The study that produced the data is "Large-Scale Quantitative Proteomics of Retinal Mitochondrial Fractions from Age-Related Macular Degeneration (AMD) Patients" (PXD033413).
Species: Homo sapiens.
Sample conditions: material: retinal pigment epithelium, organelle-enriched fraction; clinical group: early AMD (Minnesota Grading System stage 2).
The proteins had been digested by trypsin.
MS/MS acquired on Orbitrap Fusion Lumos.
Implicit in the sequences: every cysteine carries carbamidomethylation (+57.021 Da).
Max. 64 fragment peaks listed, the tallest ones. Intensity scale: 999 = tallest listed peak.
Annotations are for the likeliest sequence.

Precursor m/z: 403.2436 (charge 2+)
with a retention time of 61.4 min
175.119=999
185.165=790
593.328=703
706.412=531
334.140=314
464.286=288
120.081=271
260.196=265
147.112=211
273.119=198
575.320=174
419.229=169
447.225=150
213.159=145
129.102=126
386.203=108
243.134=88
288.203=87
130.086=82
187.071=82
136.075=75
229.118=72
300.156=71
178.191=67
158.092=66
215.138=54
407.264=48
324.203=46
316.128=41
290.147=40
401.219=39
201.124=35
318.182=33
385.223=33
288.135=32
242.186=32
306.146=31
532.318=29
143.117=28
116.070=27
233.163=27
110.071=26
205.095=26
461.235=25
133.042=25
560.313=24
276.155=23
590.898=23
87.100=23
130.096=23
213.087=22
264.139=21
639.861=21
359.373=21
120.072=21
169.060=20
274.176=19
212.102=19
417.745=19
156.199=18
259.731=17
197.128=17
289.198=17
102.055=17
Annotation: 147.11 [y1] | 260.20 [y2] | 407.26 [y3] | 464.29 [y4] | 593.33 [y5] | 706.41 [y6] | 213.16 [b2] | 129.10 [y1-H2O] | 130.09 [y1-NH3] | 242.19 [y2-H2O] | 575.32 [y5-H2O] | 185.17 [a2] | 169.06 [int(EG-H2O)] | 187.07 [int(EG)] | 205.10 [int(GF)] | 215.14 [int(LE-CO)] | 243.13 [int(LE)] | 300.16 [int(LEG)] | 316.13 [int(EGF-H2O)] | 318.18 [int(GFI)] | 334.14 [int(EGF)] | 447.23 [int(LEGF)] | 102.06 [imm E] | 120.08 [imm F]
Leading candidate: VLEGFIK (prob. 0.99)
Modified residues: none | Chemical formula: C39H64N8O10 | Calculated monoisotopic mass: 804.4745 Da | Source protein: Protein disulfide isomerase CRELD1 (CRELD1, Q96HD1) | Location: 412-418 | Species: Homo sapiens | Measured neutral mass: 804.473 Da | Order not shown by the fragments: none